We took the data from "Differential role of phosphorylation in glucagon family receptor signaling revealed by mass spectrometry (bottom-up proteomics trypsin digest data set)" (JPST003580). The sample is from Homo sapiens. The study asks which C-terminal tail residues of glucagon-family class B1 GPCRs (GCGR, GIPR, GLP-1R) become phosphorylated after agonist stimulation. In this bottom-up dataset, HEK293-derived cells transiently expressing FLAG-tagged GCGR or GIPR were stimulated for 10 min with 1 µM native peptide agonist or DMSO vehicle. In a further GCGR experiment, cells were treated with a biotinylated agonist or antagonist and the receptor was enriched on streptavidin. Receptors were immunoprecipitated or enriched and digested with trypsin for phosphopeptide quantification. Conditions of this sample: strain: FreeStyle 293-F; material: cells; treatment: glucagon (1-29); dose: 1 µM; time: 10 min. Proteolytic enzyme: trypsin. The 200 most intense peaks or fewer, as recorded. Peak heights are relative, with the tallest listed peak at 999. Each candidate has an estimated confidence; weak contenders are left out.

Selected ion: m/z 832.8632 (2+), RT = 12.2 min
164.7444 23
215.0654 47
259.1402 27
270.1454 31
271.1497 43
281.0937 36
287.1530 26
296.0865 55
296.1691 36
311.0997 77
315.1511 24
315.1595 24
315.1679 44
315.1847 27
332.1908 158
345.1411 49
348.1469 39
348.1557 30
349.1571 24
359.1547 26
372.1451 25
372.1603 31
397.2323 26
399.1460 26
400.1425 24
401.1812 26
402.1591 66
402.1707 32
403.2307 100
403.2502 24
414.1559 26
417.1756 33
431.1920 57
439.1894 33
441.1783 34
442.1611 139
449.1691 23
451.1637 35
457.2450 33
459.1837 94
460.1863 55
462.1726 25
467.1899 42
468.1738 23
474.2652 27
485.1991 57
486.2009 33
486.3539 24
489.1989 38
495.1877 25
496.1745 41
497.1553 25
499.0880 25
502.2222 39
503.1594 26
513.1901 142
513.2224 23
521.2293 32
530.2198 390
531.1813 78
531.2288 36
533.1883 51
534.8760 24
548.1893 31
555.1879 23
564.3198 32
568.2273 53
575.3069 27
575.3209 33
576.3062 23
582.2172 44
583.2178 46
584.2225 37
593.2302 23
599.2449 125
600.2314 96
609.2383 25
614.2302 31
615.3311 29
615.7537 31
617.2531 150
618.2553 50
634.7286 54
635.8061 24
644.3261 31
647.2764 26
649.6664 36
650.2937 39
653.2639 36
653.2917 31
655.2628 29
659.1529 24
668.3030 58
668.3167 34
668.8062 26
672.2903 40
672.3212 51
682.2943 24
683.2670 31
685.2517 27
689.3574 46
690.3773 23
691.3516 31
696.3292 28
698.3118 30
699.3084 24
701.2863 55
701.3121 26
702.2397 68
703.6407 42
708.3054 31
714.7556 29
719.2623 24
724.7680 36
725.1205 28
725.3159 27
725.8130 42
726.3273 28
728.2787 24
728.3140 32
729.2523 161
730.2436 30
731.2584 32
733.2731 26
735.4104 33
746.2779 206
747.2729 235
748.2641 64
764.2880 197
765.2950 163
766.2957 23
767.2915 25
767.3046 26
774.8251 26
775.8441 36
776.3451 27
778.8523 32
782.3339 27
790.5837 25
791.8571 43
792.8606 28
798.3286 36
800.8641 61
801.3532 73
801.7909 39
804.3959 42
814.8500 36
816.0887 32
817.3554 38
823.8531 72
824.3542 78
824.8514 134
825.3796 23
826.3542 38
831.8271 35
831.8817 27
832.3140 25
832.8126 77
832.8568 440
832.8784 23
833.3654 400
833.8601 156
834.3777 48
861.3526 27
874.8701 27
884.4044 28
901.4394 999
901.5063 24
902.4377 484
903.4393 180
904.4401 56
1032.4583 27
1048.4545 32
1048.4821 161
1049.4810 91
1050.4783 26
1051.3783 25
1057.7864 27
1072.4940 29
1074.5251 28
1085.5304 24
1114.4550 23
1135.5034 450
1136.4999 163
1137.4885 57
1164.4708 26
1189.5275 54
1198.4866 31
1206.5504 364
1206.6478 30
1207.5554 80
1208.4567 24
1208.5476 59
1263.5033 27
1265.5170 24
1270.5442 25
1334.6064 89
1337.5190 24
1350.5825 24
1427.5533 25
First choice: unassigned
Neutral mass: 1663.712 Da